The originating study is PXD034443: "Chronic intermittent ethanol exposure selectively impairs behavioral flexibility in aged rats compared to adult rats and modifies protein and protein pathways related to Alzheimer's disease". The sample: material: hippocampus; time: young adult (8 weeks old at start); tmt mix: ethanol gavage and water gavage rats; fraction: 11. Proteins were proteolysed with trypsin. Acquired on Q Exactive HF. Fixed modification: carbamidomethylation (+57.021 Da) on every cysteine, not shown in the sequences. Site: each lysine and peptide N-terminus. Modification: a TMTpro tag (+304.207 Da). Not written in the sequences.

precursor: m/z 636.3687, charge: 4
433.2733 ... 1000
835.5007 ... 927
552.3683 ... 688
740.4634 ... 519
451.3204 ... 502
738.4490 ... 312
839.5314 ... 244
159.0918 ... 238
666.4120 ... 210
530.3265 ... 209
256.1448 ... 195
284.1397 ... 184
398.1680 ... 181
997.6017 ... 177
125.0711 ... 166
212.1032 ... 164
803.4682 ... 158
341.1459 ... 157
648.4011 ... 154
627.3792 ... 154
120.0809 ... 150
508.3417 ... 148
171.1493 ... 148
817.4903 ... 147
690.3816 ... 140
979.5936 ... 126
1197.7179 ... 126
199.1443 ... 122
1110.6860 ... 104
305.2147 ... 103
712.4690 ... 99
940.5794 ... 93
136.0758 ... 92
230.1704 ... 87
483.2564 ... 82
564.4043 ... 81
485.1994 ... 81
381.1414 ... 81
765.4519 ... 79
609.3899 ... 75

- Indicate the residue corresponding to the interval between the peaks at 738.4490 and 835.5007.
  Taking the difference yields 97.0517, in agreement with proline (P), residue mass 97.0528.

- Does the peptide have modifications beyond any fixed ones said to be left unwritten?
  No, none.

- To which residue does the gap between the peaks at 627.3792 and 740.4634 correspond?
  Gap: 113.0842 | Match: leucine or isoleucine (L/I) | Residue mass: 113.0841

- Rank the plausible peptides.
  QPPLVTGISPNEGIPWTK
Estimated probability: 0.99

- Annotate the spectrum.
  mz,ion
433.2733,b(1)
835.5007,y(4)
552.3683,y(2)
740.4634,b(4)
451.3204,y(1)
738.4490,y(3)
839.5314,b(5)
159.0918,immonium W
530.3265,b(2)
256.1448,internal PW-CO
284.1397,internal PW
398.1680,internal PNEG
997.6017,b(7)
212.1032,internal PN
341.1459,internal PNE
627.3792,b(3)
817.4903,y(4)-H2O
979.5936,b(7)-H2O
1197.7179,b(9)
1110.6860,b(8)
305.2147,whole tag
712.4690,a(4)
940.5794,b(6)

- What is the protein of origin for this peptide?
  Exocyst complex component 2 (Exoc2, O54921), residues 6 to 23.